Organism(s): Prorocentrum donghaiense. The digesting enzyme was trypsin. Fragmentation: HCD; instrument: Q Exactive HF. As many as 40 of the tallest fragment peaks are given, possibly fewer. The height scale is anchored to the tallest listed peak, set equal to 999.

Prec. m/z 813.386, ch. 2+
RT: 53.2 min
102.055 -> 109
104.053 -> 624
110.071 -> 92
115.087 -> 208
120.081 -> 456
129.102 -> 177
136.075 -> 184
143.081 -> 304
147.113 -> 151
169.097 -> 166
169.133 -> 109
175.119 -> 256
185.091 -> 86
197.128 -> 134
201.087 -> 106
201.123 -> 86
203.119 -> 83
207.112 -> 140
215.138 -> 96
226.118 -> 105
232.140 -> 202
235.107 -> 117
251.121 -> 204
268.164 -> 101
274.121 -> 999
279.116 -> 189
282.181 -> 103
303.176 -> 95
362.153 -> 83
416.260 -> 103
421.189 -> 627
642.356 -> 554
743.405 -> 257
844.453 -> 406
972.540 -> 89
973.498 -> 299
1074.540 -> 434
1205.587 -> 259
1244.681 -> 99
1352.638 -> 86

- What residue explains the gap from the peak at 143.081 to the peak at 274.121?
  The peaks are 131.040 apart, matching methionine (M) with residue mass 131.040.

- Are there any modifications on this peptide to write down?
  Yes, modified as follows: carbamylation on the N-terminus.

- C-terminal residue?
  R, arginine.

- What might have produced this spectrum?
  [Carbamyl]-VMFMTETTPELAGR (prob. 90%)

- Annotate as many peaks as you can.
  imm. E at 102.055; imm. M at 104.053; a1 at 115.087; imm. F at 120.081; b1 at 143.081; y1 at 175.119; y2 at 232.140; internal MF-CO at 251.121; b2 at 274.121; internal MF at 279.116; y3 at 303.176; y4 at 416.260; b3 at 421.189; y6 at 642.356; y7 at 743.405; y8 at 844.453; y9 at 973.498; y10 at 1074.540; y11 at 1205.587; y12 at 1352.638

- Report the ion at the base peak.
  m/z 274.121: b2, the first 2 residues (VM), charge 1+.

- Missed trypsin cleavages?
  No, none.

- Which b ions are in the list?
  b1, b2 and b3.